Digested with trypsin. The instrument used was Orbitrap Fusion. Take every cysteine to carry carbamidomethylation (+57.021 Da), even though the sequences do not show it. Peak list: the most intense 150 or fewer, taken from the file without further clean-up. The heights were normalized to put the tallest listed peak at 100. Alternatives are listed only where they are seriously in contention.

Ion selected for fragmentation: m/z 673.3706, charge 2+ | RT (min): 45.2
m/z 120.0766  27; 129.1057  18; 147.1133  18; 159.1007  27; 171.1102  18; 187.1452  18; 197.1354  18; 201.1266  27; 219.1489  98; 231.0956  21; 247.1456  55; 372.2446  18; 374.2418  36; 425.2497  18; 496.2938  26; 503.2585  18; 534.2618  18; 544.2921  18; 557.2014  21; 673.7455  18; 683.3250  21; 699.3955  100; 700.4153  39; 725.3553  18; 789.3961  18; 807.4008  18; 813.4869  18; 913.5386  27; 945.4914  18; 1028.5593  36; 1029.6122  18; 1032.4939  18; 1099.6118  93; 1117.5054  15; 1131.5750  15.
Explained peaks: y1 (147.11), y4 (374.24), y7 (699.40), y9 (913.54), y10 (1028.56), y11 (1099.61), b2 (247.15), b5 (534.26), a2 (219.15)
Likeliest peptide: FVADTLPVEVAGK
Posterior probability: 0.99
Runners-up: none found
PTMs: none
Elemental formula: C62H100N14O19
Monoisotopic mass: 1344.7289 Da
Mass error: -1.7 ppm
Matched intensity: 48%
Bonds covered: 7 of 12
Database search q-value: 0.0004
Order not fixed by the main ion series: F1-V2, P7-E9, V10-G12